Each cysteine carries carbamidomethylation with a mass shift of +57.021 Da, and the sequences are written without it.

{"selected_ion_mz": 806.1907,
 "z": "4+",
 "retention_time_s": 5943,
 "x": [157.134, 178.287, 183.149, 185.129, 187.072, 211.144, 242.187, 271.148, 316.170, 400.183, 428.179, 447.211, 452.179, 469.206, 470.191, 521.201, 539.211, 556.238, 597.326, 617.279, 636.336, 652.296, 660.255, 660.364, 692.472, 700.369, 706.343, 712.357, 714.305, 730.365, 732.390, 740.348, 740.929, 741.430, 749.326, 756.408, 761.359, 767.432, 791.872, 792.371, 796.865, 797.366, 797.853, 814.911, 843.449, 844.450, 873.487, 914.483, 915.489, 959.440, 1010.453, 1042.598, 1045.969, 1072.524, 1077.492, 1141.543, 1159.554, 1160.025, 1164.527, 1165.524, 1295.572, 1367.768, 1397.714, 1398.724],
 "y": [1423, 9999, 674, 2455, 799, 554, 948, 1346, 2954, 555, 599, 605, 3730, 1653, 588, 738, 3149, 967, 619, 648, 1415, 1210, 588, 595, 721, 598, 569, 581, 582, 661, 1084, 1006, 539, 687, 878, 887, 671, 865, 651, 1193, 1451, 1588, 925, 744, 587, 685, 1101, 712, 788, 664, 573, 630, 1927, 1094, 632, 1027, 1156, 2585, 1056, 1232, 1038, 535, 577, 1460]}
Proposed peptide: VLLAQALFADPDILLLDEPTNNLDIDTIR
Conf.: tentative
Measured neutral mass: 3220.734 Da
Peaks accounted for: 636.34 [y11²⁺]; 732.39 [y6]; 814.91 [y14²⁺]; 1042.60 [b10]; 1367.77 [b13]

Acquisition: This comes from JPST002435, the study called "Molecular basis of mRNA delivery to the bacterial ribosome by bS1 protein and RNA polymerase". Species sampled: Escherichia coli. enzyme=trypsin. Run on Orbitrap Fusion Lumos, fragmented with HCD.